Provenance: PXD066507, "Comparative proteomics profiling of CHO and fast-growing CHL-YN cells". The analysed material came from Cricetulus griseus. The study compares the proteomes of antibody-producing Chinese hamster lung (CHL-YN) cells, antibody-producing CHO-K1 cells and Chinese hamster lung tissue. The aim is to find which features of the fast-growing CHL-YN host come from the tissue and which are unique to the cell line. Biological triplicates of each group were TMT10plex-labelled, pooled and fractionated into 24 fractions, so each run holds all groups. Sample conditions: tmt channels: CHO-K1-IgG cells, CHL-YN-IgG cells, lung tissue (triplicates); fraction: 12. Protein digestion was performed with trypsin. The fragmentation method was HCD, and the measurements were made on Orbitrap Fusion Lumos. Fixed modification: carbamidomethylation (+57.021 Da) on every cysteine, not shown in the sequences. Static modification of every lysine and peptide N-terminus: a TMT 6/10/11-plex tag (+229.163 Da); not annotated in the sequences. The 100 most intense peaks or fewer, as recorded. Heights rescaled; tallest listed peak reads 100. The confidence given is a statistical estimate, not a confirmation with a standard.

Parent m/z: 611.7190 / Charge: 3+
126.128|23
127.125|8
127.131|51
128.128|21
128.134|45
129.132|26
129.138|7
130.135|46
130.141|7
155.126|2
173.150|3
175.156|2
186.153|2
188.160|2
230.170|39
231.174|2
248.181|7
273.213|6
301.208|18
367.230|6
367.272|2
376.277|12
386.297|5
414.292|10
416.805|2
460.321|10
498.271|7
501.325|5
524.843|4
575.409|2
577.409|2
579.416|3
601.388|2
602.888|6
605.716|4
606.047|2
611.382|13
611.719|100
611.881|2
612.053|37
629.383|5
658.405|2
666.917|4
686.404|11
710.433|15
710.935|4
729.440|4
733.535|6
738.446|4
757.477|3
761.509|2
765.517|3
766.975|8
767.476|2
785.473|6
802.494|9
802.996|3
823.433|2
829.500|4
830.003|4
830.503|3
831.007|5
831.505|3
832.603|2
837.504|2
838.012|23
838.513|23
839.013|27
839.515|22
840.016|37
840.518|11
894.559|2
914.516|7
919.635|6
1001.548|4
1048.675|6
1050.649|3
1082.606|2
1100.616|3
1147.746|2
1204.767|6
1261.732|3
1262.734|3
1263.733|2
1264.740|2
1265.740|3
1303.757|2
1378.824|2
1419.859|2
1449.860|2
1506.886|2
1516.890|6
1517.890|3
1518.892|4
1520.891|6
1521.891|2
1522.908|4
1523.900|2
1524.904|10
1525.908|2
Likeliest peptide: AISQGVESVKK 99%
Mods: only the fixed ones; Elemental formula: C73[13C]12H148N17[15N]3O23; Bond coverage: 10 of 10; Order not shown by the fragments: none
Explained peaks: {"376.277": "y1+", "733.535": "y2+", "367.272": "y2++", "832.603": "y3+", "416.805": "y3++", "919.635": "y4+", "460.321": "y4++", "1048.675": "y5+", "524.843": "y5++", "1147.746": "y6+", "1204.767": "y7+", "602.888": "y7++", "666.917": "y8++", "1419.859": "y9+", "710.433": "y9++", "766.975": "y10++", "301.208": "b1+", "414.292": "b2+", "501.325": "b3+", "629.383": "b4+", "686.404": "b5+", "785.473": "b6+", "914.516": "b7+", "1001.548": "b8+", "1100.616": "b9+", "729.440": "b10++", "658.405": "y8-NH3++", "1082.606": "b9-H2O+", "273.213": "a1+", "386.297": "a2+", "601.388": "a4+", "757.477": "a6+", "605.716": "precursor-H2O+++", "611.719": "precursor+++", "230.170": "intact tag", "126.128": "reporter ion", "127.125": "reporter ion", "127.131": "reporter ion", "128.128": "reporter ion", "128.134": "reporter ion", "129.132": "reporter ion", "129.138": "reporter ion", "130.135": "reporter ion", "130.141": "reporter ion", "231.174": "intact tag isotope", "606.047": "precursor-H2O+++ isotope", "612.053": "precursor+++ isotope", "710.935": "y9++ isotope", "767.476": "y10++ isotope"}